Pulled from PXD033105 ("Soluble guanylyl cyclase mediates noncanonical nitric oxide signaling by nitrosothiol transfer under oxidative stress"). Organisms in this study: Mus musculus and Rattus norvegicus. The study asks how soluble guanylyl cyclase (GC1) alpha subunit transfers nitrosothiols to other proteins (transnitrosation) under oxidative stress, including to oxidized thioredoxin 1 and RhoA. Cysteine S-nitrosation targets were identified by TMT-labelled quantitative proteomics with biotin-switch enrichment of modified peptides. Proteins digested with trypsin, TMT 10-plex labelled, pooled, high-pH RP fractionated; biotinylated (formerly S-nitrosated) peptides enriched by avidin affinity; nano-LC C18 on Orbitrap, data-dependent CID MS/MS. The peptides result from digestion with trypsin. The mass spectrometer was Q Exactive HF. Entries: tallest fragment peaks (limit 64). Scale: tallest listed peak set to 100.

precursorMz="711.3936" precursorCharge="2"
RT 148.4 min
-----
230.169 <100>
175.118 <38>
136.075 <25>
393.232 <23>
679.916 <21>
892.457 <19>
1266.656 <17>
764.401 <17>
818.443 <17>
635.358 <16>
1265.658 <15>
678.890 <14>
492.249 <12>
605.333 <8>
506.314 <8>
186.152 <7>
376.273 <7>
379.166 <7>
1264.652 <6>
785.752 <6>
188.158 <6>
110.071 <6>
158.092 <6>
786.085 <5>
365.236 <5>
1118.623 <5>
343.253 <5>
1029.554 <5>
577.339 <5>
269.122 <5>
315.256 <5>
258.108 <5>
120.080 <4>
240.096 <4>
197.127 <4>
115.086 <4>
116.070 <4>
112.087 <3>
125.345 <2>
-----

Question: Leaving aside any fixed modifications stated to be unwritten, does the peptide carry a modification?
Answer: Yes. On the peptide: a TMT 6/10/11-plex tag on the N-terminus.

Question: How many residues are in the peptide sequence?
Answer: Its length is 9 residues.

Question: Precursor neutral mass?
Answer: 1420.773 Da; that is (m/z − 1.00728) times 2.

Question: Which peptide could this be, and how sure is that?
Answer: [+229.1629]-YIEEQLLER
Match confidence: 99%
Alternative assignments: none close

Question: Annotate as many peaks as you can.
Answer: 112.087 imm(R-NH3), 136.075 imm(Y), 158.092 y1-NH3, 175.118 y1, 230.169 intact tag, 365.236 a1, 393.232 b1, 506.314 b2, 635.358 b3, 764.401 b4, 892.457 b5, 1029.554 y8, 1118.623 b7

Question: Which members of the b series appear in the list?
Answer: b1, b2, b3, b4, b5 and b7.

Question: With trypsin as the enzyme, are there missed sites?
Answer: Count: 0.

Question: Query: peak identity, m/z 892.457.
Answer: The signal at m/z 892.457 is annotated b5: the first 5 residues (YIEEQ), charge 1+.

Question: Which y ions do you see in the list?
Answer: y1 and y8.